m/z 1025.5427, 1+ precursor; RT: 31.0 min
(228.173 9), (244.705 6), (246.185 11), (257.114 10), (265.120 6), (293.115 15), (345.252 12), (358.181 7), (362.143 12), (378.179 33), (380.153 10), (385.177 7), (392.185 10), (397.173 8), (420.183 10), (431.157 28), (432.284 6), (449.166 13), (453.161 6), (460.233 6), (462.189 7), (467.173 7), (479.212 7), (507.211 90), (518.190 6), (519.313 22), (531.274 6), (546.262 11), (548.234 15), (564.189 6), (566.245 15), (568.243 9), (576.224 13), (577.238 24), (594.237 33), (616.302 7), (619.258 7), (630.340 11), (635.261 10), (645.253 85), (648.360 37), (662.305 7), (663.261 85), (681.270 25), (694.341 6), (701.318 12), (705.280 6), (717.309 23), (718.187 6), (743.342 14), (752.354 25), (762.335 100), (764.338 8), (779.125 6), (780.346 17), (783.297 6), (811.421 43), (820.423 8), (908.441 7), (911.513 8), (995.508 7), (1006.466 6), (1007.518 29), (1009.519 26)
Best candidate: DVYESSVKV - highly likely, 90%
Mods: none | Precursor error: +27.0 ppm | Matched intensity: 57% | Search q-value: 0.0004 | Protein: Mediator of RNA polymerase II transcription subunit 17 (MED17, Q9NVC6) | Position in protein: 469-477 | Organism: Homo sapiens | Residues whose order the peaks leave open: D1-V2
What each peak is:
  762.335 b7-H2O
  507.211 b4
  663.261 b6-H2O
  811.421 y7
  648.360 y6
  594.237 b5
  1007.518 prec-H2O
  752.354 a7
  681.270 b6
  519.313 y5
  780.346 b7
  293.115 YE internal
  566.245 a5
  576.224 b5-H2O
  345.252 y3
  630.340 y6-H2O
  246.185 y2
  392.185 VYE internal
  380.153 YES internal
  228.173 y2-H2O
  908.441 b8
  479.212 a4
  467.173 YESS internal
  432.284 y4
  265.120 YE-CO internal

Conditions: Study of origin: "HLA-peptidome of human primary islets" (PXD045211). The origin of the sample is Homo sapiens. Sample details: material: pancreatic islets; clinical group: non-diabetic donor; treatment: none (untreated); extract: HLA class I-bound peptides (W6/32 immunoprecipitation). The workflow contained no protease digestion step. Data acquired on timsTOF SCP.